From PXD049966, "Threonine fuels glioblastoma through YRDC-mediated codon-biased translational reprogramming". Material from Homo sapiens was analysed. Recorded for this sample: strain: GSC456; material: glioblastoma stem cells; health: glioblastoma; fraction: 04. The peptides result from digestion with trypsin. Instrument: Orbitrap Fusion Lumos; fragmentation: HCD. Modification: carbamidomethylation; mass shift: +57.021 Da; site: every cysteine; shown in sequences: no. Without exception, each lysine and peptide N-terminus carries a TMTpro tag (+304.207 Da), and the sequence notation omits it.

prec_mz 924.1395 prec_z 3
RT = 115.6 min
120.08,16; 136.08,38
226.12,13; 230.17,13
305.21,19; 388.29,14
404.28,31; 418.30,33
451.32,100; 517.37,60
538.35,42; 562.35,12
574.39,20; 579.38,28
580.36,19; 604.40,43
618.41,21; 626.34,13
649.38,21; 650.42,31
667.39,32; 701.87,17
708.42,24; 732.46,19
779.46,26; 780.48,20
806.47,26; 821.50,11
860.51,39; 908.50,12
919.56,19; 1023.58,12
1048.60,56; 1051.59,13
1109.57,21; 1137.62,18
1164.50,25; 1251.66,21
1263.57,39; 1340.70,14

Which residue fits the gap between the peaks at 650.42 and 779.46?
The spacing of 129.04 matches glutamate (E), whose residue mass is 129.04.

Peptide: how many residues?
It contains 18 residues.

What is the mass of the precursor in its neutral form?
Take the m/z, subtract 1.00728, multiply what remains by 3, and you get 2769.397 Da.

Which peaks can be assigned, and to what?
| m/z | ion |
|---|---|
| 451.32 | y1 |
| 517.37 | b2 |
| 1048.60 | b6 |
| 604.40 | b3 |
| 136.08 | imm(Y) |
| 418.30 | b1 |
| 650.42 | y3 |
| 579.38 | y2 |
| 806.47 | b4 |
| 779.46 | y4 |
| 1109.57 | y7 |
| 919.56 | b5 |
| 305.21 | whole tag |
| 120.08 | imm(F) |
| 1340.70 | b8 |
| 908.50 | y5 |
| 562.35 | y2-NH3 |

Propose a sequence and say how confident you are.
IVSW[Oxidation]LEYESSFSNEEAQK
Probability correct: 0.90
Not ruled out: -

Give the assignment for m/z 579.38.
The ion y2 accounts for m/z 579.38: the last 2 residues (QK), charge 1+.